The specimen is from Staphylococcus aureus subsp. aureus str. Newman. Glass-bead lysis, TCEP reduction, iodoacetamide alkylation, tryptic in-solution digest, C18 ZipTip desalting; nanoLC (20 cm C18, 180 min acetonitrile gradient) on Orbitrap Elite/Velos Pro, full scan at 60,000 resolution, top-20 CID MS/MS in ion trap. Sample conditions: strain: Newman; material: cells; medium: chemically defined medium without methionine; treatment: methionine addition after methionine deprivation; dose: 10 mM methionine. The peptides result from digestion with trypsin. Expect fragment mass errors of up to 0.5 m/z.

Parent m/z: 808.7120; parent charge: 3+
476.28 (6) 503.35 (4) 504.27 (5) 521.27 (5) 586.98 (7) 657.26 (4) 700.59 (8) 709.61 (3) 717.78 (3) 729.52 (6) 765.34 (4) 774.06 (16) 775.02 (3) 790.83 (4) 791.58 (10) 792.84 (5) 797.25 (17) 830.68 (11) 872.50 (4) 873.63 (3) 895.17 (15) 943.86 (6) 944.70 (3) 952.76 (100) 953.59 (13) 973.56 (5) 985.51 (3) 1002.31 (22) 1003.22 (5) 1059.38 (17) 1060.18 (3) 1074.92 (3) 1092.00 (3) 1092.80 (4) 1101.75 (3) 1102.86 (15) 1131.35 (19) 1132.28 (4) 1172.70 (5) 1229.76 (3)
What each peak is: [(657.26, "y5"), (872.50, "y7"), (973.56, "y8"), (1101.75, "y9"), (1172.70, "y10"), (586.98, "y10++"), (700.59, "y12++"), (774.06, "y13++"), (830.68, "y14++"), (895.17, "y15++"), (952.76, "y16++"), (1002.31, "y17++"), (1059.38, "y18++"), (1102.86, "y19++"), (1131.35, "y20++"), (521.27, "b5"), (765.34, "b7"), (1092.00, "b19++"), (476.28, "y4-H2O"), (503.35, "b5-H2O"), (504.27, "b5-NH3"), (873.63, "y7 13C")]
Proposed peptide: YGSNVDELFNIAQTSQYHDSK[Label:13C(6)15N(2)] (99%)
Share of listed intensity explained: 74%
Bonds covered: 15 of 20
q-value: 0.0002
Source protein: Aerobic glycerol-3-phosphate dehydrogenase (glpD, Q99UH2)
Taxon: Staphylococcus aureus